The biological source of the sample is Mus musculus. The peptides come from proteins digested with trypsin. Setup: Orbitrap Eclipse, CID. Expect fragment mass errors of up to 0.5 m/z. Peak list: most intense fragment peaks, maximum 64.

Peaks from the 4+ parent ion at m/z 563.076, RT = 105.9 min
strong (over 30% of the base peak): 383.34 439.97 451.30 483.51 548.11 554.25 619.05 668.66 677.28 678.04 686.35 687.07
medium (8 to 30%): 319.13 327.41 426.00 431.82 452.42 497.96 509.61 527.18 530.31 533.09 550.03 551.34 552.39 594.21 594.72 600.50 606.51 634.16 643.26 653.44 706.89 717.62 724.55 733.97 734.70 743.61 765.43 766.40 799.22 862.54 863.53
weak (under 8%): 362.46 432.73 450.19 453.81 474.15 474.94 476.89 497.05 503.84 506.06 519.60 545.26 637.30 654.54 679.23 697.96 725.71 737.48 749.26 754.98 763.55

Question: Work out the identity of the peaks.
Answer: 451.30 is y(1) +K(tmtpro) | 552.39 is y(2) +T | 653.44 is y(3) +T | 327.41 is y(3)^2+ | 724.55 is y(4) +A | 643.26 is y(9)^2+ | 686.35 is y(10)^2+ +S | 637.30 is b(3) +(tmtpro)-GFQ | 765.43 is b(4) +Q | 606.51 is b(8)^2+ | 706.89 is b(10)^2+ +NS | 763.55 is b(11)^2+ +I | 799.22 is b(12)^2+ +A | 548.11 is b(7)-H2O^2+ | 452.42 is y(1) M+1 | 725.71 is y(4) M+1 | 766.40 is b(4) M+1

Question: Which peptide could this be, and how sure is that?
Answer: (tmtpro)-GFQQISFVNSIATTK(tmtpro) [confident, 99%]

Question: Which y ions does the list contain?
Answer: y1, y2, y3, y4, y9 and y10.

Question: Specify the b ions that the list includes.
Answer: b3, b4, b8, b10, b11 and b12.